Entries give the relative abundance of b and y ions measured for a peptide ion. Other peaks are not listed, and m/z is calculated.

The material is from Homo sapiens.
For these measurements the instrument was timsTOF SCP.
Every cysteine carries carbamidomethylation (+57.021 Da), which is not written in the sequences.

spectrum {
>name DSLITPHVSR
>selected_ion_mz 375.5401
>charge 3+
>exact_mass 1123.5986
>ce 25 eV
809.463	38% <y7+>;
696.379	64% <y6+>;
595.331	96% <y5+>;
498.278	61% <y4+>;
461.777	98% <y8++>;
361.219	72% <y3+>;
348.693	100% <y6++>;
298.169	83% <y5++>
}

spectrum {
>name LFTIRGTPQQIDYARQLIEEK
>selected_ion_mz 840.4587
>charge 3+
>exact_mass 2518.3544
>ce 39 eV
1187.132	66% <b20++>;
1142.632	62% <b10+>;
1122.610	50% <b19++>;
1014.573	8% <b9+>;
986.563	39% <y8+>;
916.481	65% <y15++>;
915.526	36% <y7+>;
789.462	79% <b7+>;
688.414	59% <b6+>;
575.317	100% <y9++>;
518.282	68% <y4+>;
493.785	63% <y8++>;
405.198	66% <y3+>;
362.207	46% <b3+>;
276.155	36% <y2+>
}

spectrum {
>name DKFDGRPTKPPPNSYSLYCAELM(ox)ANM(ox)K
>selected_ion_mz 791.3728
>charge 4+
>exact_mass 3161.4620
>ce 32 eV
1262.521	40% <y10+>;
1148.047	34% <b20++>;
1099.458	22% <y9+>;
1032.513	34% <b18++>;
950.981	58% <b17++>;
939.427	36% <y8+>;
894.439	41% <b16++>;
868.390	19% <y7+>;
816.400	53% <b7+>;
813.354	88% <y13++>;
769.392	100% <b14++>;
739.348	59% <y6+>;
719.347	32% <b6+>;
631.764	55% <y10++>;
626.264	23% <y5+>;
620.328	47% <b11++>;
550.233	47% <y9++>;
523.275	42% <b9++>;
506.225	35% <b4+>;
479.228	70% <y4+>;
470.217	65% <y8++>;
408.191	79% <y3+>;
370.177	50% <y6++>;
313.635	53% <y5++>
}

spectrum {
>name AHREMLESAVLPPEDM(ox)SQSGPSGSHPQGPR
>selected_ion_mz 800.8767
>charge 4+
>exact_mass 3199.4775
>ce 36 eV
1436.653	5% <b27++>;
1237.636	46% <b11+>;
1025.483	56% <b9+>;
982.432	40% <y19++>;
933.905	41% <y18++>;
922.449	43% <y9+>;
738.372	68% <b6+>;
562.779	56% <b10++>;
513.245	100% <b9++>;
434.211	84% <b7++>
}